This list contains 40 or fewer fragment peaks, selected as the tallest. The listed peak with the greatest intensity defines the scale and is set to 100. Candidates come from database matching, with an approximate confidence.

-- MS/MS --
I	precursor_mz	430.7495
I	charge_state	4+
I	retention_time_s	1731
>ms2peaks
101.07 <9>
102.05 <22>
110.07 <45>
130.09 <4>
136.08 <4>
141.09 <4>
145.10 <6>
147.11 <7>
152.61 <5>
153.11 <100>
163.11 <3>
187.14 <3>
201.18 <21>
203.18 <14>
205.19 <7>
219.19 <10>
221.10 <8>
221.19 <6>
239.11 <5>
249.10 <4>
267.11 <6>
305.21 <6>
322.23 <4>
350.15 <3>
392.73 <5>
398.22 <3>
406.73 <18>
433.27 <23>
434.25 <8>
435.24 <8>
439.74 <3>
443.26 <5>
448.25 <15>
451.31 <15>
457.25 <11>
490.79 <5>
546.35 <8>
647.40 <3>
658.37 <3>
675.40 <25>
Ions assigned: 451.31 y1, 433.27 b1, 546.35 b2, 675.40 b3, 406.73 b4(2+), 457.25 b5(2+), 658.37 b3-NH3, 398.22 b4-NH3(2+), 448.25 b5-H2O(2+), 647.40 a3, 101.07 immonium Q, 102.05 immonium E, 110.07 immonium H, 305.21 intact tag
Assignment: (+304.21)-QIEHTLNEK(+304.21) (99%)
Formula: C61[13C]14H126N20[15N]2O23; Theoretical neutral mass: 1718.9777 Da; Precursor error: -5.1 ppm; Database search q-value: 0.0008; Observed mass: 1718.969 Da; Residues whose order the peaks leave open: L6-E8

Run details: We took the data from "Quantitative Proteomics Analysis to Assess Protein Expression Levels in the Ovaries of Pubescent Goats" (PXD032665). The biological material was derived from Capra hircus. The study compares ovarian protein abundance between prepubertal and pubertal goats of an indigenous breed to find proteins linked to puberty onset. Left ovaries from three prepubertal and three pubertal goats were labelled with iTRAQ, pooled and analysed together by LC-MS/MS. Conditions of this sample: strain: Anhui white goat; material: ovary; itraq mix: prepubertal and pubertal ovaries. For digestion, trypsin was used. The peptides were measured on Q Exactive HF.